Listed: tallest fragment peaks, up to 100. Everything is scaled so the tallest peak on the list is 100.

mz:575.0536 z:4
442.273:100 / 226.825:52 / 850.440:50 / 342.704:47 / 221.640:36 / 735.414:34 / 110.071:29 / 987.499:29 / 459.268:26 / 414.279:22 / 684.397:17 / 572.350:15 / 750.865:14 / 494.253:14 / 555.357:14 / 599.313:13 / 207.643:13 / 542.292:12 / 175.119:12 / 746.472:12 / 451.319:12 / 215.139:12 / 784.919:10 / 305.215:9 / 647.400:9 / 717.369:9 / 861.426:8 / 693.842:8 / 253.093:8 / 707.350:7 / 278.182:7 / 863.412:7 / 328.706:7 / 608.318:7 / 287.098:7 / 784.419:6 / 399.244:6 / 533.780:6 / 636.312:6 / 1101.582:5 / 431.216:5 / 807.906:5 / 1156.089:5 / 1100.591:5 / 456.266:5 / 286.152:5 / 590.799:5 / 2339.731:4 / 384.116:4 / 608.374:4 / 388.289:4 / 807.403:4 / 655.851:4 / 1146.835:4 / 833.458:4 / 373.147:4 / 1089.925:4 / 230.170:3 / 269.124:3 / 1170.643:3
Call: (tmtpro)-HIEINGDNLHDYLGVQR (99%)
Chemical formula: C94[13C]7H158N28[15N]2O31
Calculated monoisotopic mass: 2296.1885 Da
Matched intensity: 71%
Cleavages seen: 13 of 16
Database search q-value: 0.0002
Neutral mass: 2296.185 Da
Order not fixed by the main ion series: G6-D7, G14-Q16
Marked peaks:
| m/z | ion |
|---|---|
| 442.27 | b1 |
| 850.44 | y7 |
| 342.70 | b3++ |
| 221.64 | b1++ |
| 735.41 | y6 |
| 110.07 | H immonium |
| 987.50 | y8 |
| 459.27 | y4 |
| 414.28 | a1 |
| 684.40 | b3 |
| 572.35 | y5 |
| 750.87 | y13++ |
| 494.25 | y8++ |
| 555.36 | b2 |
| 599.31 | b8++ |
| 542.29 | b7++ |
| 175.12 | y1 |
| 305.22 | tag ion |
| 693.84 | y12++ |
| 253.09 | HD internal |
| 278.18 | b2++ |
| 287.10 | NGD internal |
| 399.24 | b4++ |
| 533.78 | b7-NH3++ |
| 807.91 | y14++ 13C |
| 1100.59 | y9 |
| 456.27 | b5++ |
| 286.15 | y2-NH3 |
| 590.80 | b8-NH3++ |
| 807.40 | y14++ |
| 655.85 | b9++ |

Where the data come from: Proteins were digested with trypsin. Note that the instrument was Orbitrap Fusion Lumos.